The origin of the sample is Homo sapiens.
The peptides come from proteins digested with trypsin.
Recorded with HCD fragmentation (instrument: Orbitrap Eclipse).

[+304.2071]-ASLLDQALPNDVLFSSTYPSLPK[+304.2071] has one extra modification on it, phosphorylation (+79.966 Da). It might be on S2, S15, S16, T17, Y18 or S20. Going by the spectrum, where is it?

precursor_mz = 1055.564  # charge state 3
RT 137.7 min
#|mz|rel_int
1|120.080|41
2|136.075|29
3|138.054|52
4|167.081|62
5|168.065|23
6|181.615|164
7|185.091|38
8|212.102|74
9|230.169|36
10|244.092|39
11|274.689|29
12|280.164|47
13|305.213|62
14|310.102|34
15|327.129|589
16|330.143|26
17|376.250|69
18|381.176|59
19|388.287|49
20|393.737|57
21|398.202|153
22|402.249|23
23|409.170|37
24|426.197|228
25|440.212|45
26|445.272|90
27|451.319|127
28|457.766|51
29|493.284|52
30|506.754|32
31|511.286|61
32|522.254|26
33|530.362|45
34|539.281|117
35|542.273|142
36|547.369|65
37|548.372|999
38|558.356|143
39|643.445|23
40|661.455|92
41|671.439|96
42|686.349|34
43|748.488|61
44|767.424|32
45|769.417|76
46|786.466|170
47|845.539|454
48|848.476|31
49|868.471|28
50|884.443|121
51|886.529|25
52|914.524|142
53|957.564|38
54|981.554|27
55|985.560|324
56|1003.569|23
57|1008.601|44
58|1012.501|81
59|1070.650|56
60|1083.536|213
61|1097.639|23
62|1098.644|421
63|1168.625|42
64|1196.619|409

The modification resides on S2; written in full, [+304.2071]-AS[+79.9663]LLDQALPNDVLFSSTYPSLPK[+304.2071]. b5 at 884.443, b7 at 1083.536 and b8 at 1196.619 will fit S2 but will not fit S15. b5 at 884.443, b7 at 1083.536 and b8 at 1196.619: consistent with S2, not with S16. The evidence from b5 at 884.443, b7 at 1083.536 and b8 at 1196.619 fits S2 and not T17.

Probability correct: 0.99
Fragment assignments: imm(F) 120.080, imm(Y) 136.075, PS-H2O internal 167.081, PS internal 185.091, PN internal 212.102, DQ internal 244.092, y2^2+ 274.689, tag ion 305.213, PND internal 327.129, b1 376.250, PNDV internal 426.197, LPND internal 440.212, b2-H3PO4 445.272, y1 451.319, y2-H2O 530.362, PNDVL internal 539.281, y2 548.372, b3-H3PO4 558.356, y3-H2O 643.445, y3 661.455, b4-H3PO4 671.439, PNDVLF internal 686.349, y4 748.488, b4 769.417, b5-H3PO4 786.466, y5 845.539, b5 884.443, b6-H3PO4 914.524, b7-H3PO4 985.560, y6 1008.601, b6 1012.501, b7 1083.536, b8-H3PO4 1098.644, a8 1168.625, b8 1196.619